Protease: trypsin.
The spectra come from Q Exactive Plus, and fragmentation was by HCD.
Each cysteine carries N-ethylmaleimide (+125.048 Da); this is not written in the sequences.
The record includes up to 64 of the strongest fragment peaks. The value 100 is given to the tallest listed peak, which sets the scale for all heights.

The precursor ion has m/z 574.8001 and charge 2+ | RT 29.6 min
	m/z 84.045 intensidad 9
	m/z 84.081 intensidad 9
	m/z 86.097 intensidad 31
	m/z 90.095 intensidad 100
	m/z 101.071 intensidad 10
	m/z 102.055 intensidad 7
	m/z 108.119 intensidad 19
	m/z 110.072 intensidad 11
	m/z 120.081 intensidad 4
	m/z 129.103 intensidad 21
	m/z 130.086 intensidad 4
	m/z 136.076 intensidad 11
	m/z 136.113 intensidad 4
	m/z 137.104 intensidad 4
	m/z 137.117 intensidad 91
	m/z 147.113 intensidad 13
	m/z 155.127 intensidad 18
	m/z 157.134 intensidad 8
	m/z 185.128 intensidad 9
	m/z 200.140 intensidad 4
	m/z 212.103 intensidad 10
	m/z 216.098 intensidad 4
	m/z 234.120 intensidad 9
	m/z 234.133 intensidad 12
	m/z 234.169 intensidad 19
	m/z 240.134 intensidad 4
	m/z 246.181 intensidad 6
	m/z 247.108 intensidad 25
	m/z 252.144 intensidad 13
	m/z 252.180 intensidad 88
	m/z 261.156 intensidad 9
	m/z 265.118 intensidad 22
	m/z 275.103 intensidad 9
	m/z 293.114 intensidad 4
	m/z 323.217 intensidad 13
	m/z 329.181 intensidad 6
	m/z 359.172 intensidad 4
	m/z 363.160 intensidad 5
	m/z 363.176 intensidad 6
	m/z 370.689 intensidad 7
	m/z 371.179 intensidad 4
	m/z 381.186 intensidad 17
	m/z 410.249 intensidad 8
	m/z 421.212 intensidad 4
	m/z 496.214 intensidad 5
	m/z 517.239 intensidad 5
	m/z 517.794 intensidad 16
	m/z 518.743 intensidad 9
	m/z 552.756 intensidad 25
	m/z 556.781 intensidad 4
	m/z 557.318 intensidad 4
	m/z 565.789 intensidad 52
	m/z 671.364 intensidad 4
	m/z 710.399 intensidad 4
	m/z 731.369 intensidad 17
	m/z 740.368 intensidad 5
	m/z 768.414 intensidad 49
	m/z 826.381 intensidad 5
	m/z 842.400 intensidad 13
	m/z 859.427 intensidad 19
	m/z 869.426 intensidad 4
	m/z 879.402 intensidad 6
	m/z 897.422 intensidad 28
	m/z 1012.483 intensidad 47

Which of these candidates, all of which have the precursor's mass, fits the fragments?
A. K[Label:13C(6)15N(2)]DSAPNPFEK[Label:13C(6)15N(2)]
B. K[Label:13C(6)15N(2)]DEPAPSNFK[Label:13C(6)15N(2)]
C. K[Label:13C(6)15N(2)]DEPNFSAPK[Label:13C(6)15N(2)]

(C)

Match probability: 99%
Marked peaks:
84.045 → immonium E-H2O
102.055 → immonium E
120.081 → immonium F
137.117 → y1-H2O
155.127 → y1
234.133 → b2-H2O
234.169 → y2-H2O
252.144 → b2
252.180 → y2
323.217 → y3
359.172 → PNF internal
363.176 → b3-H2O
381.186 → b3
410.249 → y4
517.239 → PNFSA internal
557.318 → y5
565.789 → parent-H2O++
671.364 → y6
768.414 → y7
826.381 → b7
869.426 → a8
879.402 → b8-H2O
897.422 → b8
1012.483 → y9